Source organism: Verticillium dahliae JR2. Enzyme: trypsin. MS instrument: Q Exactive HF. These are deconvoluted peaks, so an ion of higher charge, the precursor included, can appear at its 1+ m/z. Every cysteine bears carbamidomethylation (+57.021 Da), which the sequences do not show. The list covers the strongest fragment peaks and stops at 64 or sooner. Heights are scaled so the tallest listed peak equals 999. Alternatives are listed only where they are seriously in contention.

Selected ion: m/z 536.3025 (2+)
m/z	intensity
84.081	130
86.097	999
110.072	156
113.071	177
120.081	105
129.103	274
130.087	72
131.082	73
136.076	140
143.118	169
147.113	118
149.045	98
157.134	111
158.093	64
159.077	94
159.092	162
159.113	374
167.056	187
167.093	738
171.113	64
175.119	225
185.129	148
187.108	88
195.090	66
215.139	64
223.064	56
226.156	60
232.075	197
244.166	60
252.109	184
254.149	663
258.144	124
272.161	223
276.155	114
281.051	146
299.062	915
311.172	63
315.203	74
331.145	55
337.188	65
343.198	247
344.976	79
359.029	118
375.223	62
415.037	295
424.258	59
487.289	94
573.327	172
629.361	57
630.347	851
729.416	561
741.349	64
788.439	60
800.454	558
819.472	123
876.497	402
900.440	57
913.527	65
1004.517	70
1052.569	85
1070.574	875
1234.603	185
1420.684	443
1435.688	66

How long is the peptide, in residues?
Peptide length = 11 residues.

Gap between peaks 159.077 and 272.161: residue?
The step is 113.084; leucine or isoleucine (L/I) has residue mass 113.084 and matches it.

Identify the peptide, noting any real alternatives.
{"GTIAVGPTVEK": "90%"}

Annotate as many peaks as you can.
* 147.113 = y1
* 276.155 = y2
* 375.223 = y3
* 573.327 = y5
* 630.347 = y6
* 729.416 = y7
* 800.454 = y8
* 159.077 = b2
* 272.161 = b3
* 343.198 = b4
* 129.103 = y1-H2O
* 130.087 = y1-NH3
* 258.144 = y2-H2O
* 254.149 = b3-H2O
* 424.258 = b5-H2O
* 131.082 = a2
* 244.166 = a3
* 315.203 = a4
* 84.081 = immonium K-NH3
* 86.097 = immonium L/I

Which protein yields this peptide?
Mannose-6-phosphate isomerase (BJF96_g5236, A0AA44WH07), residues 399 to 409 (shared; other genes: 1).

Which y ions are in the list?
y1, y2, y3, y5, y6, y7 and y8.